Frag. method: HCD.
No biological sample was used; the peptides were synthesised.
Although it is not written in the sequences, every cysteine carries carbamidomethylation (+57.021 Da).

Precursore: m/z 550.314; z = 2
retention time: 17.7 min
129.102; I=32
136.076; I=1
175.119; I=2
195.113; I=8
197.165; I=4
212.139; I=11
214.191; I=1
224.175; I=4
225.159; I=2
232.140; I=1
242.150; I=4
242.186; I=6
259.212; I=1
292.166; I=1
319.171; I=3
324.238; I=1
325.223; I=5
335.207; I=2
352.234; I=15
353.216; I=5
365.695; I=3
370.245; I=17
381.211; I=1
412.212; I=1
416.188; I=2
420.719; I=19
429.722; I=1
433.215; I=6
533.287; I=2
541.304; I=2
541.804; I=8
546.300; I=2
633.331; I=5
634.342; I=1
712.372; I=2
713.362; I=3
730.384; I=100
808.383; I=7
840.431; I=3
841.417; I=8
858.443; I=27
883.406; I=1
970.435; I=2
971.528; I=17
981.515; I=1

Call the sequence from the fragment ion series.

Precursor (2+) at m/z 550.314: neutral mass 1098.613 Da.

Start at 19.018 (water plus a proton) and follow the y series from the C-terminus:
y1 175.119: +156.101 = R
y2 232.140: +57.021 = G
y3 319.171: +87.031 = S
y4 433.215: +114.044 = N
y5 546.300: +113.085 = L/I
y6 633.331: +87.031 = S
y7 730.384: +97.053 = P
y8 858.443: +128.059 = Q
y9 971.528: +113.085 = L/I
End of the y ladder to MH+: 128.09 = K

The b ladder begins at 1.007 (a proton) and is read from the N-terminus:
b2 242.186: +241.179 = maybe K + L/I; order not shown
b3 370.245: +128.059 = Q

Result: KLQPSLNSGR, 1098.615 Da (calculated). Caveat: nothing in these steps tells L from I.

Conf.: high
Matched peaks:
y7: 730.384
y8: 858.443
y8-H2O^2: 420.719
y9: 971.528
b3: 370.245
b3-H2O: 352.234
y8-NH3: 841.417
precursor-NH3^2: 541.804
b2: 242.186
y4: 433.215
y6: 633.331
b3-NH3: 353.216
b2-H2O: 224.175
int(LQ): 242.150
y7^2: 365.695
y7-NH3: 713.362
y8-H2O: 840.431
y3: 319.171
y5: 546.300
b2-NH3: 225.159
y1: 175.119
y4-NH3: 416.188
y7-H2O: 712.372
precursor-H2O^2: 541.304
y8^2: 429.722
a2: 214.191
y2: 232.140